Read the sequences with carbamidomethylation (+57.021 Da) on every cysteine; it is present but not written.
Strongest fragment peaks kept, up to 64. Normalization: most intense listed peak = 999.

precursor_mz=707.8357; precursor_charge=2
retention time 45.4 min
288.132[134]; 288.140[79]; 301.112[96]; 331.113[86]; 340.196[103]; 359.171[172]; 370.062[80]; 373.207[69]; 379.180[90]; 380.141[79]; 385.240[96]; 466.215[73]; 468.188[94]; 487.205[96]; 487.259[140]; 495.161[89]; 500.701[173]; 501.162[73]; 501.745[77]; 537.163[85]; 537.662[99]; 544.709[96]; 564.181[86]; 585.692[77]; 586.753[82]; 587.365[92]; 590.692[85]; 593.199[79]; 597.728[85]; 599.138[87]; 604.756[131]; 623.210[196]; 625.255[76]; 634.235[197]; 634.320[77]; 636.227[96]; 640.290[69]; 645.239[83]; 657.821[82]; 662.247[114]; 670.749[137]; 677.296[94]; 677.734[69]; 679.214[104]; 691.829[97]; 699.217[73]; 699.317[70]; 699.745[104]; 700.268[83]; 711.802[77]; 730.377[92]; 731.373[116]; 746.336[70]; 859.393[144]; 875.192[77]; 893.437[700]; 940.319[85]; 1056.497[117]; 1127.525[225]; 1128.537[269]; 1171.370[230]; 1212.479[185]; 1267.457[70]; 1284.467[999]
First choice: TWAYYSGVNPEK
Est. probability: 0.99
Alternatives: none
Elemental formula: C66H91N15O20; Error: +0.3 ppm; Backbone bonds with an ion: 6 of 11; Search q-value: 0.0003; Precursor neutral mass: 1413.657 Da; Residues the ladder does not order: T1-W2, S6-V8, P10-K12
What each peak is: 288.132 b2, 359.171 b3, 373.207 y3, 487.259 y4, 699.317 parent-NH3(2+), 730.377 y7, 893.437 y8, 1056.497 y9, 1127.525 y10, 1128.537 y10 isotope

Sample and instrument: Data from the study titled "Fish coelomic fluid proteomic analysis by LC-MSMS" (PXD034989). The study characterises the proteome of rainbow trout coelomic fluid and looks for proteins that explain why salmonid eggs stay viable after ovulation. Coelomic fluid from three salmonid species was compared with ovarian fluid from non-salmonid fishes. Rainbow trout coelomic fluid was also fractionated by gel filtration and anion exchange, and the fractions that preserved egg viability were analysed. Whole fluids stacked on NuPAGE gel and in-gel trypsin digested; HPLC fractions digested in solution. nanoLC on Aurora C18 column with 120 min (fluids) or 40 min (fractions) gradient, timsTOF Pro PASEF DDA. The enzyme used for digestion was trypsin. Instrument used: timsTOF Pro.